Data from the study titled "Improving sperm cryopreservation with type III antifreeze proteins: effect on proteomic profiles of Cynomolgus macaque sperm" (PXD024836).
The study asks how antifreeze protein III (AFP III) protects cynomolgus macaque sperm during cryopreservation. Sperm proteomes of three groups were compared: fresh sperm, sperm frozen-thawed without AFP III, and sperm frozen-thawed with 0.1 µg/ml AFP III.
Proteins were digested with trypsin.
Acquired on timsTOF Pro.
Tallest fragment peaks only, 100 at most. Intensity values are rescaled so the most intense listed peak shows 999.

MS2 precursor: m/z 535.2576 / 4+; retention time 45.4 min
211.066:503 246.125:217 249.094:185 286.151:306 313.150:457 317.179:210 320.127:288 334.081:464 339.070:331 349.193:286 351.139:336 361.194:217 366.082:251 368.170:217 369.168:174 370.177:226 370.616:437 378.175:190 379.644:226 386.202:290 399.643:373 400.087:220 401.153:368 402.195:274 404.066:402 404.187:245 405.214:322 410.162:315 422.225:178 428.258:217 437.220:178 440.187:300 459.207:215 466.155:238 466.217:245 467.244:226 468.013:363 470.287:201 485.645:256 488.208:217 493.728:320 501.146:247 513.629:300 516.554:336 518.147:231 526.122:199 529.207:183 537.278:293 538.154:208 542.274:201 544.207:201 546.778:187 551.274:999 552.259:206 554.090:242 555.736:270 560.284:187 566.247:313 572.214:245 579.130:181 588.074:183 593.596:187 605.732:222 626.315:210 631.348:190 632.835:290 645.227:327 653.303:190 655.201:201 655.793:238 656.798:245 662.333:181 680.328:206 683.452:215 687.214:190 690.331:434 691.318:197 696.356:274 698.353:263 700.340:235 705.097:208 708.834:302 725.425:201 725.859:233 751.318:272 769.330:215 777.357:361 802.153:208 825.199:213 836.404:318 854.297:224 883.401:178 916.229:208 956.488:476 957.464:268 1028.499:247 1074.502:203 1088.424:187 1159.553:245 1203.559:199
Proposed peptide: none found